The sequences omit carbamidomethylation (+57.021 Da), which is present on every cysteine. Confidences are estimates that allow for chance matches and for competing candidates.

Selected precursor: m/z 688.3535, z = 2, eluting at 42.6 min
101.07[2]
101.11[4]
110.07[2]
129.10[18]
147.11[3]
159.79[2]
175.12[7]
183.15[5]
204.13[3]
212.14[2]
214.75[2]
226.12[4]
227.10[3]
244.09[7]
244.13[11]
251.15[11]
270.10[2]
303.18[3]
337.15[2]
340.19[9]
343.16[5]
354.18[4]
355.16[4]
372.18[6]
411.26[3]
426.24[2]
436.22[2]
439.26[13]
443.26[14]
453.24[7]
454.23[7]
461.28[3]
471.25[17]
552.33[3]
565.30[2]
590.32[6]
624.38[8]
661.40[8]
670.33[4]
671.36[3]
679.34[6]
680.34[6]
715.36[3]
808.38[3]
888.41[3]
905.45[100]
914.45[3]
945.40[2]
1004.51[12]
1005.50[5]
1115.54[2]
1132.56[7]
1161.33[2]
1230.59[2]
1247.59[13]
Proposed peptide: KDQVPENYVQR 99%
Modified residues: none; Monoisotopic mass: 1374.6892 Da; Mass error: +2.4 ppm; Explained intensity: 64%; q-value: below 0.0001; Measured neutral mass: 1374.692 Da
Peak labels: 101.07 [immonium Q], 101.11 [a(1)], 175.12 [y(1)], 226.12 [b(2)-H2O], 227.10 [b(2)-NH3], 244.09 [int(DQ)], 244.13 [b(2)], 303.18 [y(2)], 343.16 [int(DQV)], 354.18 [b(3)-H2O], 355.16 [b(3)-NH3], 372.18 [b(3)], 443.26 [a(4)], 453.24 [b(4)-H2O], 454.23 [b(4)-NH3], 471.25 [b(4)], 565.30 [y(4)], 679.34 [y(5)], 888.41 [y(7)-NH3], 905.45 [y(7)], 1004.51 [y(8)], 1115.54 [y(9)-NH3], 1132.56 [y(9)], 1247.59 [y(10)]

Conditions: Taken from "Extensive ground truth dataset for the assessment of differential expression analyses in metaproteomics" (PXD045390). Protease used: trypsin. Fragmentation was carried out by HCD, with Orbitrap Exploris 480 as the instrument.